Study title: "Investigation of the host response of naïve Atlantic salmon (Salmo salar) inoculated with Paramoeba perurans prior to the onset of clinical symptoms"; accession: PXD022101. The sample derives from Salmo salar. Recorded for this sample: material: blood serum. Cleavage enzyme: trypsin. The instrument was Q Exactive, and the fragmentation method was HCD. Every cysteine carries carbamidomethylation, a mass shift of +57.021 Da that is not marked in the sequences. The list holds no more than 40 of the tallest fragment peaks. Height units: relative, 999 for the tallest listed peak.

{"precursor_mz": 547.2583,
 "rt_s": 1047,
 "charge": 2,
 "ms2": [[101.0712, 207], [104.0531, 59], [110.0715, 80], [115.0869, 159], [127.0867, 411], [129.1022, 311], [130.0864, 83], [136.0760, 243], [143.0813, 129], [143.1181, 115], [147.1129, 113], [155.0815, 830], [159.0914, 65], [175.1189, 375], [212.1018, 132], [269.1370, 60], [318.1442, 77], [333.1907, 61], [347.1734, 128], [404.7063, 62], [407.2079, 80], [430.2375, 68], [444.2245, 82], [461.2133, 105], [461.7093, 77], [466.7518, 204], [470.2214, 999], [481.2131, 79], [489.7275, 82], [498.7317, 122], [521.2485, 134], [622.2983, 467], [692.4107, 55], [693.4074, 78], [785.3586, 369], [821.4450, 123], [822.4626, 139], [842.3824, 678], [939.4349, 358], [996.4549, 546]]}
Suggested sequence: PGPGYTNTMR, probability 0.99
PTMs: none | Mass error: -0.2 ppm | Matched intensity: 72% | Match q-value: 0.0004 | From protein: Pyruvate kinase (pk, B5DGU1) | Position in protein: 516-525
Annotation:
470.2214	y8++
155.0815	b2
842.3824	y7
996.4549	y9
622.2983	y5
127.0867	a2
175.1189	y1
785.3586	y6
939.4349	y8
136.0760	imm(Y)
521.2485	y4
212.1018	int. GPG
498.7317	y9++
461.2133	y8-H2O++
489.7275	y9-H2O++
407.2079	y3
461.7093	y8-NH3++
318.1442	int. PGY
104.0531	imm(M)